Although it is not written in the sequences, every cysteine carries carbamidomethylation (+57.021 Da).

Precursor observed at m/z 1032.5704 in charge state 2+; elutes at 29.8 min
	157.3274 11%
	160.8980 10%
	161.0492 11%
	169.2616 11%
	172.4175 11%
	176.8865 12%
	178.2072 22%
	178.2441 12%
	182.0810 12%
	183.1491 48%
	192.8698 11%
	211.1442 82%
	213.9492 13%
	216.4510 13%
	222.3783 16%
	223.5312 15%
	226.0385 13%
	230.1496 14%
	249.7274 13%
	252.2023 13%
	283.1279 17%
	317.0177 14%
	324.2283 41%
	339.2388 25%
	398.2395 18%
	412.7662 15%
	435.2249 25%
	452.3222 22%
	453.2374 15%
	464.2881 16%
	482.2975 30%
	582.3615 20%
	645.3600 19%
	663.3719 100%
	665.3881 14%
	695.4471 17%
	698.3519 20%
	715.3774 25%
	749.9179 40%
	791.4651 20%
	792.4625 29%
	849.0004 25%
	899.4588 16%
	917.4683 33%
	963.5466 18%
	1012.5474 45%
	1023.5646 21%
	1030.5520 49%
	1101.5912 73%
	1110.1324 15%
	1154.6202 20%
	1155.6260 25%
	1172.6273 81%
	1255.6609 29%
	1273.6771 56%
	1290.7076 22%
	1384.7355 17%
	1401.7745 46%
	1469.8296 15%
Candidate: KSVQSGQTTIAATKPIIGTY (0.99)
Calculated monoisotopic mass: 2063.1263 Da; Precursor mass error: -0.0 ppm; Intensity explained: 73%; Bonds covered: 11 of 19; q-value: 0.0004; Protein match: Uncharacterized protein (Fjoh_2052, A5FI92); Organism: Flavobacterium johnsoniae; Measured neutral mass: 2063.126 Da; Stretches of unproven order: K1-Q7, I17-G18
Explained peaks:
  182.0810 y1
  283.1279 y2
  453.2374 y4
  663.3719 y6
  791.4651 y7
  963.5466 y9
  715.3774 b7
  917.4683 b9
  1030.5520 b10
  1101.5912 b11
  1172.6273 b12
  1273.6771 b13
  1401.7745 b14
  749.9179 b15²⁺
  435.2249 y4-H2O
  645.3600 y6-H2O
  698.3519 b7-NH3
  899.4588 b9-H2O
  1012.5474 b10-H2O
  1154.6202 b12-H2O
  1255.6609 b13-H2O
  1384.7355 b14-NH3
  1023.5646 prec-H2O²⁺
  183.1491 internal-PI-CO
  211.1442 internal-PI
  230.1496 internal-TK
  324.2283 internal-PII
  339.2388 internal-KPI
  398.2395 internal-ATKP
  452.3222 internal-KPII
  482.2975 internal-PIIGT
  1155.6260 b12-H2O M+1

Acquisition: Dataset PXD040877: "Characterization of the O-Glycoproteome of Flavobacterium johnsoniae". Source species: Flavobacterium johnsoniae UW101. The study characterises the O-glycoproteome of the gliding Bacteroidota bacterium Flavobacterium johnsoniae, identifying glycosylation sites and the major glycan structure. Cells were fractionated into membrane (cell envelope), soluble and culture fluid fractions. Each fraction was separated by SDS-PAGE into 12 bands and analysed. The sample: strain: UW101; extract: SDS-PAGE gel bands, trypsin digest. Cleaved with trypsin. The instrument was Orbitrap Fusion Lumos.